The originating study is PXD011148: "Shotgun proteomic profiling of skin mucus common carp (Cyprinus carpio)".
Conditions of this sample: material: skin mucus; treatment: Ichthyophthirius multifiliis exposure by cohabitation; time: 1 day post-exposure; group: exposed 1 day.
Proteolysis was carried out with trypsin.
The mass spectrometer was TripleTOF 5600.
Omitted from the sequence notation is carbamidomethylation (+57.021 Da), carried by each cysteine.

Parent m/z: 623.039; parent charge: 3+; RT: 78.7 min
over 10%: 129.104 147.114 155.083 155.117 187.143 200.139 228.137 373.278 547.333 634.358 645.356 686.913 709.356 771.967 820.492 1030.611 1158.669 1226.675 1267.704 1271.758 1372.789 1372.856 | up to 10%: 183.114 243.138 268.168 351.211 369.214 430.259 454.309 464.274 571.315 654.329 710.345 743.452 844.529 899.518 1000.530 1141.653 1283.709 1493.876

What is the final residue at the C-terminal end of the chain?
Lysine, written K.

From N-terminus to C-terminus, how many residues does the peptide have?
It contains 17 residues.

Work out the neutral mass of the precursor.
By the relation M = (m/z − 1.00728) × 3, M is 1866.095 Da.

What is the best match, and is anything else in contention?
NIPGITLQSVSRLDLLK (0.99)

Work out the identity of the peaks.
[(129.10, "y1-H2O"), (147.11, "y1"), (155.08, "int(PG)"), (187.14, "y3++"), (200.14, "a2"), (228.14, "b2"), (369.21, "int(PGIT)"), (373.28, "y3"), (686.91, "y12++"), (743.45, "y13++"), (771.97, "y14++"), (820.49, "y15++"), (844.53, "y7"), (1030.61, "y9"), (1141.65, "y10-NH3"), (1158.67, "y10"), (1271.76, "y11"), (1372.79, "y12")]